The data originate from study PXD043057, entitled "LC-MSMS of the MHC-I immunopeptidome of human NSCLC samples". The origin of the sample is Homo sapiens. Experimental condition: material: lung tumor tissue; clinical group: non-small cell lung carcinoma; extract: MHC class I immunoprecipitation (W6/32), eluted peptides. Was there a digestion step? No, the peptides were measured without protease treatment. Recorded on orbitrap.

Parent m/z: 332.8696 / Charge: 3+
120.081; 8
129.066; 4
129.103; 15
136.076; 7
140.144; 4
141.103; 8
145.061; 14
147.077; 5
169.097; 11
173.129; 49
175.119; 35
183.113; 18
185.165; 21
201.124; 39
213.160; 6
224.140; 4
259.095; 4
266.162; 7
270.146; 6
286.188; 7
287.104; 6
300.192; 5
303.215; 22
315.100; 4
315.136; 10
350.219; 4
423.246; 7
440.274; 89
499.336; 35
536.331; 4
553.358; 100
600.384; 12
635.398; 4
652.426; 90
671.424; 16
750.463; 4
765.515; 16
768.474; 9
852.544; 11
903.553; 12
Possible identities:
1. GSSLVIHKR (confidence 99%)
Modified residues: none | Elemental formula: C43H77N15O12 | Monoisotopic mass: 995.5876 Da | Share of listed intensity explained: 75% | Source protein: Zinc finger protein 331 (ZNF331, Q9NQX6) | Stretches of unproven order: G1-S2
Fragment assignments: 145.061: b2; 173.129: int. SL-CO; 175.119: y1; 183.113: int. SL-H2O; 185.165: int. LV-CO; 201.124: int. SL; 213.160: int. LV; 266.162: int. HK; 286.188: y2-NH3; 300.192: int. SLV; 303.215: y2; 350.219: int. VIH; 423.246: y3-NH3; 440.274: y3; 536.331: y4-NH3; 553.358: y4; 635.398: y5-NH3; 652.426: y5; 765.515: y6; 852.544: y7